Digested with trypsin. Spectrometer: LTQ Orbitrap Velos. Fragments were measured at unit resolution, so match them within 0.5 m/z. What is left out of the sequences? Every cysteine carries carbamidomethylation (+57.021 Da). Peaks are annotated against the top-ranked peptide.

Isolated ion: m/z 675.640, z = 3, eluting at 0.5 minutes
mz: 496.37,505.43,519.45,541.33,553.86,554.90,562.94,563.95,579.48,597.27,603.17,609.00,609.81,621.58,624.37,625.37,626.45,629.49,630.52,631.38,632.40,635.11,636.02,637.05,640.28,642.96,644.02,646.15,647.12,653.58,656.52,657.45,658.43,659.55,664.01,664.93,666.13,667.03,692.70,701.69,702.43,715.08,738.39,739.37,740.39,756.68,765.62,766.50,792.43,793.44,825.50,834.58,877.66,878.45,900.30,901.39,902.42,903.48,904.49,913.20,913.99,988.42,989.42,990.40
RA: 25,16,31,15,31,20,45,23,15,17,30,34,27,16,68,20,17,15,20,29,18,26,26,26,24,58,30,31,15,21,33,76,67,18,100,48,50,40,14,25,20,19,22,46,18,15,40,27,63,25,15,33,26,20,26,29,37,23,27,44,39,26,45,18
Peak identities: y4 or b5 496.37, b10++ 519.45, b11++ 562.94, b6 597.27, y6 624.37, y6 isotope 625.37, y18+++ 642.96, y13++ 715.08, y7 738.39, y14++ or b15++ 765.62, y16++ 877.66, b9 900.30, y8 901.39, y17++ 913.20, y9 988.42
Proposed peptide: VTASHTTAMHSYNGAYASR (99%)
Mods: none
Calculated mass: 2023.9170 Da
Matched intensity: 25%
Backbone bonds with an ion: 9 of 18
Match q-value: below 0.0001
Measured neutral mass: 2023.898 Da
Order not fixed by the main ion series: S4-T6, T7-M9, G14-R19